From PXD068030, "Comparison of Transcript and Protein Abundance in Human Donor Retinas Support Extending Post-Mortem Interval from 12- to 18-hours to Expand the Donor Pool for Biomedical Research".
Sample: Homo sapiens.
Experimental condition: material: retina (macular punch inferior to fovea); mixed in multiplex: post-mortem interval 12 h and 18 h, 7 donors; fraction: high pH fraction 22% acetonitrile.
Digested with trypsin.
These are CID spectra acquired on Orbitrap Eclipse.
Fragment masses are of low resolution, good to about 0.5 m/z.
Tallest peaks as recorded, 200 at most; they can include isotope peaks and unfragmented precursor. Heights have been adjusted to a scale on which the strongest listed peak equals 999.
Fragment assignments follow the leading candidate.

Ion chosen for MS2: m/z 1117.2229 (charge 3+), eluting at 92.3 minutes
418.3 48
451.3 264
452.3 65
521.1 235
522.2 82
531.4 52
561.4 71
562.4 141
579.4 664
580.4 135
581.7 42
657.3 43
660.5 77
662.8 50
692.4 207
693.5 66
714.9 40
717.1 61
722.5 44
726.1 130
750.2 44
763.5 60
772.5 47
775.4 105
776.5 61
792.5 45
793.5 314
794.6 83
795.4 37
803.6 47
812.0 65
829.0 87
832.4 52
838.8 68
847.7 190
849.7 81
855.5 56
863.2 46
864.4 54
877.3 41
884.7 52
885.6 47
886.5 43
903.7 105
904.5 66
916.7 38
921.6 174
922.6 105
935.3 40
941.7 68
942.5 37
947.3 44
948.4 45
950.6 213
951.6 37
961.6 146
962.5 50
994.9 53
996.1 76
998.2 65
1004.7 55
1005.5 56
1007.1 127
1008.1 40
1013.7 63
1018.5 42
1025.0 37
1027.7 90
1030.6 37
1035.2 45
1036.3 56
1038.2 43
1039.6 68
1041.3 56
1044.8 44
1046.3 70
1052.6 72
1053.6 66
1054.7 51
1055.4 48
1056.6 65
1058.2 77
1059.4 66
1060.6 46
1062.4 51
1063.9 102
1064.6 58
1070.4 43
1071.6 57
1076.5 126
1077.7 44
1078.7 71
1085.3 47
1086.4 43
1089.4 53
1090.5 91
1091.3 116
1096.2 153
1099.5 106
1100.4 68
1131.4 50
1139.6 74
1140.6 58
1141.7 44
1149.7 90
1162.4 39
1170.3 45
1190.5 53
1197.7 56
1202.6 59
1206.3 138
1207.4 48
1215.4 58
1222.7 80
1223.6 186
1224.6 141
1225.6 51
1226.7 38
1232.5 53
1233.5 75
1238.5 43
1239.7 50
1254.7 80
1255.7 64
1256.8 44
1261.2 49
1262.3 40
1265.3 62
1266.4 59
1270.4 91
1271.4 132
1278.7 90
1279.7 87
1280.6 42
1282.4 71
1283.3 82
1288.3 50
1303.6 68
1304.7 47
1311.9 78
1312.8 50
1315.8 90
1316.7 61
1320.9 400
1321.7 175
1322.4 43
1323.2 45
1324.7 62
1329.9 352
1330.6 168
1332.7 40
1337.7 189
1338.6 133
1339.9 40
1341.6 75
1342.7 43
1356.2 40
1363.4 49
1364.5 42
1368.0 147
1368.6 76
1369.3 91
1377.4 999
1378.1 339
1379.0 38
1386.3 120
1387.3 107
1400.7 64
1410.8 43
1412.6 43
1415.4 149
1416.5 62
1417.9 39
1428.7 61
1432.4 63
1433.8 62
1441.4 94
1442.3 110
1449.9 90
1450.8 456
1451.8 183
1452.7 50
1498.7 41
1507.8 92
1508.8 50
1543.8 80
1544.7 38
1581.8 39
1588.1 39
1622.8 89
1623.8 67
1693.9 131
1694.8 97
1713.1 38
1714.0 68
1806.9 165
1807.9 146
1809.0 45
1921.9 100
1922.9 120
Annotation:
y1 +K[+304.2071] 451.3
y2 +Q 579.4
y3 +I 692.4
y4 +T 793.5
y5 +Q 921.6
y6 +M 1052.6
y7 +S 1139.6
y8 +N[+0.9840] 1254.7
y9 +S 1341.6
y11 +DS 1543.8
y12++ +L 829.0
y13++ +A 864.4
y15++ +GD 950.6
y16++ +L 1007.1
b1 +[+304.2071]-L 418.3
b2 +L 531.4
b3 +E 660.5
b4 +D 775.4
b6 +GE 961.6
b7 +D 1076.5
b8 +F 1223.6
b9 +N 1337.7
b10 +L 1450.8
b11 +G 1507.8
b12 +D 1622.8
b13 +A 1693.9
b13++ 847.7
b14 +L 1806.9
b15 +D 1921.9
b19++ 1149.7
b22++ +MQT 1329.9
b23++ +I 1386.3
y2-NH3 562.4
b20-H2O++ 1206.3
b22-H2O++ 1320.9
b23-H2O++ 1377.4
b24-H2O++ 1441.4
y1 13C 452.3
y2 13C 580.4
y3 13C 693.5
y4 13C 794.6
y5 13C 922.6
b6 13C 962.5
b7 13C 1077.7
b8 13C 1224.6
y8 13C 1255.7
b9 13C 1338.6
y9 13C 1342.7
b10 13C 1451.8
b11 13C 1508.8
y11 13C 1544.7
b12 13C 1623.8
b13 13C 1694.8
b14 13C 1807.9
b15 13C 1922.9
Interpretation: [+304.2071]-LLEDGEDFNLGDALDSSN[+0.9840]SMQTIQK[+304.2071], 98%
Modifications: a TMTpro tag on the N-terminus, deamidation on N18 and a TMTpro tag on K25 | Elemental formula: C130[13C]14H231N31[15N]4O53S | Cleavages seen: 23 of 24 | Taxon: Homo sapiens | Precursor neutral mass: 3348.647 Da